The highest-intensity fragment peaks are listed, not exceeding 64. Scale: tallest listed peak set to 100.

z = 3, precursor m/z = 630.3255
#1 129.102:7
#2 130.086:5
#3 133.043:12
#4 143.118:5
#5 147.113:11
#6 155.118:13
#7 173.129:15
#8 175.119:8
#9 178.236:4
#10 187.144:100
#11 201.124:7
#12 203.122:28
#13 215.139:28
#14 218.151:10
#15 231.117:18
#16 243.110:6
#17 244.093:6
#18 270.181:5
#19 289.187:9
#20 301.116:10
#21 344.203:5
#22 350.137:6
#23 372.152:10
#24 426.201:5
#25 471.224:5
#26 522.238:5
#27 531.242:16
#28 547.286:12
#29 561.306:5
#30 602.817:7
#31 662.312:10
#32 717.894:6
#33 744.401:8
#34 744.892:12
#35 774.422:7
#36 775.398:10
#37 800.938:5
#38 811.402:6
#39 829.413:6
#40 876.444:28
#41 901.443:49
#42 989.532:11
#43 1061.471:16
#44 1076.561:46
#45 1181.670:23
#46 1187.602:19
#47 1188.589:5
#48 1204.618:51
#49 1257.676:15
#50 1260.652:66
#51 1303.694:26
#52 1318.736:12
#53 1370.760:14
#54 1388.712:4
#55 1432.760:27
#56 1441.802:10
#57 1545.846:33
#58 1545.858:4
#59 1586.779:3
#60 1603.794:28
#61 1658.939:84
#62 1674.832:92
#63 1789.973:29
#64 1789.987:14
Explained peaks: y1 +R = 175.119, y4 +KED = 547.286, y5 +D = 662.312, y6 +L = 775.398, y7 +T = 876.444, y8 +L = 989.532, y9 +S = 1076.561, y10 +Q = 1204.618, y10^2 = 602.817, y11 +V = 1303.694, y14 +GNE = 1603.794, y15 +A = 1674.832, b2 +TL = 215.139, y10-NH3 = 1187.602, y14-NH3 = 1586.779, y15-NH3^2 = 829.413, a2 = 187.144, internal-SL-CO = 173.129, internal-SL = 201.124, internal-AGN = 243.110, internal-NE = 244.093, internal-GNE = 301.116, internal-AGNE = 372.152, internal-NEVQ = 471.224
Matches: {"TLAGNEVQSLTLDKEDR": "firm, 99%"}
Molecular formula: C78H133N23O31; Calculated monoisotopic mass: 1887.9538 Da; Precursor mass error: +0.5 ppm; Explained intensity: 47%; Cleavages seen: 11 of 16; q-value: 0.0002; Protein match: Serine/arginine repetitive matrix protein 1-like (LOC113499216, A0A7E5W4H0); Protein positions: 931-947

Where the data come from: The study's record names Spodoptera frugiperda and Trichoplusia ni. Conditions of this sample: strain: High Five; material: cells; extract: tryptic peptides, high pH reversed-phase prefractionated; method: MaxQuant Andromeda peak list, HCD FTMS. Protein digestion was performed with trypsin. The software merged each recognised isotope cluster into one peak at charge 1.